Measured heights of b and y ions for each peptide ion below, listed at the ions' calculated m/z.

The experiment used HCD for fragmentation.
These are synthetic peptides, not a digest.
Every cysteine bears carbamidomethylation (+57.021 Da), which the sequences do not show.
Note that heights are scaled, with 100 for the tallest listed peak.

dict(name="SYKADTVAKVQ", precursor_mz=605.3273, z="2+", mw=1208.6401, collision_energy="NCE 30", data=[(147.076,93,"y1"),(246.145,48,"y2"),(251.103,13,"b2"),(374.240,22,"y3"),(379.198,9,"b3"),(445.277,25,"y4"),(450.235,32,"b4"),(480.280,100,"y9(2+)"),(482.759,14,"b9(2+)"),(532.293,35,"b10(2+)"),(544.345,12,"y5"),(561.811,11,"y10(2+)"),(565.262,18,"b5"),(645.393,19,"y6"),(666.309,5,"b6"),(760.420,35,"y7"),(765.378,14,"b7"),(831.457,60,"y8"),(836.415,19,"b8"),(959.552,14,"y9"),(964.510,21,"b9"),(1063.578,19,"b10")])

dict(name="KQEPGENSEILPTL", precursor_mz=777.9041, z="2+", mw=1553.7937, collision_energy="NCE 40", data=[(132.102,4,"y1"),(233.150,73,"y2"),(257.161,6,"b2"),(330.202,100,"y3"),(386.203,15,"b3"),(435.701,3,"b8(2+)"),(443.286,6,"y4"),(483.256,2,"b4"),(540.278,3,"b5"),(669.320,7,"b6"),(783.363,6,"b7"),(870.395,7,"b8"),(999.438,23,"b9"),(1112.522,10,"b10"),(1225.606,3,"b11")])

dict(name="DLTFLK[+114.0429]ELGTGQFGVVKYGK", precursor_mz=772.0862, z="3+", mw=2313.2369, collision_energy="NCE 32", data=[(147.113,10,"y1"),(204.134,28,"y2"),(229.118,100,"b2"),(330.166,66,"b3"),(367.198,69,"y3"),(375.729,15,"y7(2+)"),(449.263,24,"y8(2+)"),(477.234,13,"b4"),(495.293,62,"y4"),(513.293,8,"y9(2+)"),(541.803,16,"y10(2+)"),(590.318,18,"b5"),(592.327,14,"y11(2+)"),(594.361,57,"y5"),(620.838,21,"y12(2+)"),(677.380,18,"y13(2+)"),(693.429,20,"y6"),(741.901,23,"y14(2+)"),(750.451,95,"y7"),(832.456,9,"b6"),(862.970,88,"y15(2+)"),(897.519,74,"y8"),(919.512,60,"y16(2+)"),(961.499,10,"b7"),(993.046,57,"y17(2+)"),(1025.578,14,"y9"),(1043.570,51,"y18(2+)"),(1074.583,6,"b8"),(1082.599,43,"y10"),(1131.604,7,"b9"),(1183.647,12,"y11"),(1240.668,43,"y12"),(1353.753,24,"y13"),(1482.795,17,"y14")])

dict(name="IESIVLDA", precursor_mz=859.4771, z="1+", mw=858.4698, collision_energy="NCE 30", data=[(205.082,8,"y2"),(243.134,47,"b2"),(318.166,9,"y3"),(330.166,100,"b3"),(417.234,6,"y4"),(443.250,32,"b4"),(542.318,26,"b5"),(770.429,2,"b7")])

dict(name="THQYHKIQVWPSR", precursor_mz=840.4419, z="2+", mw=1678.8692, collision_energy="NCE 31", data=[(175.119,18,"y1"),(239.114,100,"b2"),(359.204,59,"y3"),(367.172,76,"b3"),(530.236,29,"b4"),(545.283,47,"y4"),(575.828,12,"y9(2+)"),(644.352,18,"y5"),(667.295,18,"b5"),(721.389,35,"y11(2+)"),(772.410,53,"y6"),(789.918,29,"y12(2+)"),(795.390,35,"b6"),(885.494,65,"y7"),(908.474,12,"b7"),(1013.589,65,"y8"),(1036.532,12,"b8"),(1135.601,18,"b9"),(1150.648,82,"y9"),(1313.711,71,"y10"),(1321.680,18,"b10"),(1441.770,41,"y11")])

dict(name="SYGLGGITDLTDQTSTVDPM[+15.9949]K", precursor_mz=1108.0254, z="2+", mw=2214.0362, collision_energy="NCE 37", data=[(147.113,5,"y1"),(251.103,33,"b2"),(294.148,13,"y2"),(308.124,59,"b3"),(391.201,100,"y3"),(421.208,2,"b4"),(478.230,2,"b5"),(506.228,15,"y4"),(535.251,4,"b6"),(605.296,3,"y5"),(648.335,2,"b7"),(706.344,4,"y6"),(793.376,6,"y7"),(894.424,6,"y8"),(1022.482,2,"y9"),(1137.509,3,"y10"),(1238.557,5,"y11"),(1351.641,2,"y12"),(1466.668,1,"y13"),(1567.716,2,"y14")])

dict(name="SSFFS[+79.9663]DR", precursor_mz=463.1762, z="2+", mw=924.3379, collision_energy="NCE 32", data=[(175.071,81,"b2"),(175.119,100,"y1"),(290.146,45,"y2"),(302.610,9,"y4(2+)"),(322.140,5,"b3"),(376.144,40,"y5(2+)"),(457.144,41,"y3"),(604.213,23,"y4"),(751.281,27,"y5"),(838.313,5,"y6")])

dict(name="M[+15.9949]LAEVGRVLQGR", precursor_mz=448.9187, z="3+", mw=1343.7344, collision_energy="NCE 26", data=[(261.127,8,"b2"),(332.164,4,"b3"),(360.199,2,"y3"),(393.241,17,"y7(2+)"),(442.775,15,"y8(2+)"),(473.283,1,"y4"),(507.296,28,"y9(2+)"),(542.815,100,"y10(2+)"),(572.352,1,"y5"),(599.357,18,"y11(2+)")])

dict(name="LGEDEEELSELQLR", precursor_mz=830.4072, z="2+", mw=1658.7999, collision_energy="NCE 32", data=[(171.113,23,"b2"),(175.119,26,"y1"),(288.203,20,"y2"),(300.155,17,"b3"),(415.182,21,"b4"),(416.262,25,"y3"),(529.346,32,"y4"),(544.225,9,"b5"),(658.388,25,"y5"),(673.268,6,"b6"),(745.420,100,"y6"),(802.310,9,"b7"),(858.504,66,"y7"),(987.547,62,"y8"),(1116.589,57,"y9"),(1131.469,6,"b10"),(1245.632,26,"y10"),(1360.659,22,"y11"),(1546.723,12,"y13")])

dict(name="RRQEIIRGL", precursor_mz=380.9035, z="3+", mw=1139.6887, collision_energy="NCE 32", data=[(132.102,11,"y1"),(157.108,14,"b2(2+)"),(189.123,11,"y2"),(221.138,6,"b3(2+)"),(285.659,46,"b4(2+)"),(313.210,10,"b2"),(342.201,22,"b5(2+)"),(345.224,42,"y3"),(398.743,17,"b6(2+)"),(458.309,100,"y4"),(492.801,7,"y8(2+)"),(571.393,40,"y5"),(700.435,15,"y6"),(796.479,3,"b6"),(828.494,10,"y7")])

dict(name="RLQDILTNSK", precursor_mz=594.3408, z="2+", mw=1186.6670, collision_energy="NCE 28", data=[(147.113,33,"y1"),(234.145,68,"y2"),(270.192,4,"b2"),(313.685,4,"b5(2+)"),(348.188,38,"y3"),(370.227,7,"b6(2+)"),(398.251,7,"b3"),(420.751,10,"b7(2+)"),(449.235,44,"y4"),(513.278,83,"b4"),(521.288,10,"b9(2+)"),(562.320,19,"y5"),(626.362,67,"b5"),(675.404,45,"y6"),(739.446,100,"b6"),(790.430,5,"y7"),(840.494,75,"b7"),(918.489,4,"y8"),(954.537,83,"b8"),(1031.573,4,"y9"),(1041.569,48,"b9")])

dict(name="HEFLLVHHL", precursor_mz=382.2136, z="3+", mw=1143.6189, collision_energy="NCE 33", data=[(132.102,15,"y1"),(267.109,40,"b2"),(269.161,100,"y2"),(406.220,26,"y3"),(414.177,54,"b3"),(505.288,11,"y4"),(527.261,23,"b4"),(618.372,4,"y5"),(640.345,4,"b5")])

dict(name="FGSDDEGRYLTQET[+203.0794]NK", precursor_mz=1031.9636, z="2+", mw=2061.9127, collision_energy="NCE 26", data=[(261.156,78,"y2"),(522.183,56,"b5"),(749.826,28,"b13(2+)"),(771.376,55,"y11(2+)"),(828.889,89,"y12(2+)"),(923.432,31,"y6"),(1140.496,85,"b10"),(1241.543,66,"b11"),(1369.602,59,"b12"),(1498.645,100,"b13")])